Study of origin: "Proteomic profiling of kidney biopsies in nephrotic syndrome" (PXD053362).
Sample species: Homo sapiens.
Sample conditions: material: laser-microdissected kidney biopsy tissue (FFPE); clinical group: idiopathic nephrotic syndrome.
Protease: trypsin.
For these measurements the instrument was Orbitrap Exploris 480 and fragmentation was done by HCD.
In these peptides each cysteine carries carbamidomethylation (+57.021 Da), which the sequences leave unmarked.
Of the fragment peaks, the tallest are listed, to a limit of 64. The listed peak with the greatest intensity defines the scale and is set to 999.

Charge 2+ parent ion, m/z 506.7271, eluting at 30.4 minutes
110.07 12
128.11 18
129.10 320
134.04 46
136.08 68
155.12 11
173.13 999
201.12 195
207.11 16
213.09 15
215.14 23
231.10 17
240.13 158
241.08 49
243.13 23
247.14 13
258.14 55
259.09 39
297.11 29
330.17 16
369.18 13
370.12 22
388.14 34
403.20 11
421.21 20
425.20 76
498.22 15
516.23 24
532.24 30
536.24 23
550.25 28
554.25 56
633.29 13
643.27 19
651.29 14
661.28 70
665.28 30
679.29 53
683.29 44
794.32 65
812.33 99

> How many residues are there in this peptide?
Its length is 8 residues.

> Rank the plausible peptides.
1) SLEEEKYD, 99%

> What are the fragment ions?
| m/z | ion |
|---|---|
| 173.13 | a2 |
| 201.12 | b2 |
| 240.13 | int EK-H2O |
| 812.33 | y6 |
| 425.20 | y3 |
| 136.08 | Y immonium |
| 794.32 | y6-H2O |
| 554.25 | y4 |
| 258.14 | int EK |
| 241.08 | int EE-H2O |
| 134.04 | y1 |
| 683.29 | y5 |
| 259.09 | int EE |
| 388.14 | int EEE |
| 665.28 | y5-H2O |
| 297.11 | y2 |
| 550.25 | int EEKY |
| 516.23 | int EEEK |
| 243.13 | int LE |
| 536.24 | y4-H2O |
| 215.14 | int LE-CO |
| 370.12 | int EEE-H2O |
| 421.21 | int EKY |
| 231.10 | int EE-CO |
| 330.17 | b3 |
| 498.22 | prec-NH3 2+ |
| 403.20 | int EKY-H2O |

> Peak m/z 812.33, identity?
m/z 812.33 corresponds to y6, i.e. the last 6 residues (EEEKYD), charge 1+.

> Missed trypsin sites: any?
The chain stayed uncut after K6, which makes 1.

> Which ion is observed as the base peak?
The annotation at m/z 173.13 is a2, which stands for the first 2 residues (SL), charge 1+, minus CO.